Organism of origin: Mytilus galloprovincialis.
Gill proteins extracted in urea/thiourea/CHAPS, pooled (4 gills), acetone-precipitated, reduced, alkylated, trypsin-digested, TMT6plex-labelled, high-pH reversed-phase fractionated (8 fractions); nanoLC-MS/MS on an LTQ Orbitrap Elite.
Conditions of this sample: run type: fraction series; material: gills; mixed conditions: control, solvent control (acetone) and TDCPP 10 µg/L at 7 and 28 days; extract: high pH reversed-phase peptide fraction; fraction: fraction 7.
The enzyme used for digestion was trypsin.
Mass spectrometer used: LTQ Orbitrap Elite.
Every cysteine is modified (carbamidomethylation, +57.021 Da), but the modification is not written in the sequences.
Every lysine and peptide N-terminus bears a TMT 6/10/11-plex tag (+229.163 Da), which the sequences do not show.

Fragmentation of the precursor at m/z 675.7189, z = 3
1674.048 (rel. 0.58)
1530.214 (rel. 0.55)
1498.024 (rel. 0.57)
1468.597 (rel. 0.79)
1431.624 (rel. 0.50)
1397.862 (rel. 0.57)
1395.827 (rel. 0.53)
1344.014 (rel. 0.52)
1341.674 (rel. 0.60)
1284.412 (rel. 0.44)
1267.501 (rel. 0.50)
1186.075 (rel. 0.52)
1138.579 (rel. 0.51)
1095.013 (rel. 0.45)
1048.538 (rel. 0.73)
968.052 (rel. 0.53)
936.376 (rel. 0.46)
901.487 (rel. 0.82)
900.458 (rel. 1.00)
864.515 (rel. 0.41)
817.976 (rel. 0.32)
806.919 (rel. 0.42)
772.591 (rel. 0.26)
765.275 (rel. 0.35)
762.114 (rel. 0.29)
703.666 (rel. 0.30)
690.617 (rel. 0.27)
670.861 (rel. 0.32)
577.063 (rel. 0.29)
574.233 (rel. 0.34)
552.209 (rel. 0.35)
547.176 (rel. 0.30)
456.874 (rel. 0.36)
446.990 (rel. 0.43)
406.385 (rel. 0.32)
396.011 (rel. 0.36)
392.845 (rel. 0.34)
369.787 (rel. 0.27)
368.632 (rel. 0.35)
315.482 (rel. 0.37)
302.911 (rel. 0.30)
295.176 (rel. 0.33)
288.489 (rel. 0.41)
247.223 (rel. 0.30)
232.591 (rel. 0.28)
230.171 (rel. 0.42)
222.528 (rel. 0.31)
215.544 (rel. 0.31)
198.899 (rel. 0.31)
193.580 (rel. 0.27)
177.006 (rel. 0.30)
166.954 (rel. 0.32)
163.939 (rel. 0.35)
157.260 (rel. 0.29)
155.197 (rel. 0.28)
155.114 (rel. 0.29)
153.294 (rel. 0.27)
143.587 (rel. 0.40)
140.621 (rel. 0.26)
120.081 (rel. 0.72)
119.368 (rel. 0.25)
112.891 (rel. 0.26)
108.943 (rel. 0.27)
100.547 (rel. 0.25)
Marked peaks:
immonium F	120.081
tag ion	230.171
y9 2+	670.861
y5	864.515
b6	901.487
b7	1048.538
Match: DQVLSEFLQVFNK (fairly high)
Elemental formula: C88[13C]8H151N19[15N]2O26; Calculated monoisotopic mass: 2024.1348 Da; Explained intensity: 13%; Bonds covered: 4 of 12; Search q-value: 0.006; Source protein: EF-hand domain-containing protein (MGAL_10B041047, A0A8B6C8F3); Position in protein: 137-149; Measured neutral mass: 2024.135 Da; Residues the ladder does not order: D1-L4, S5-E6, Q9-K13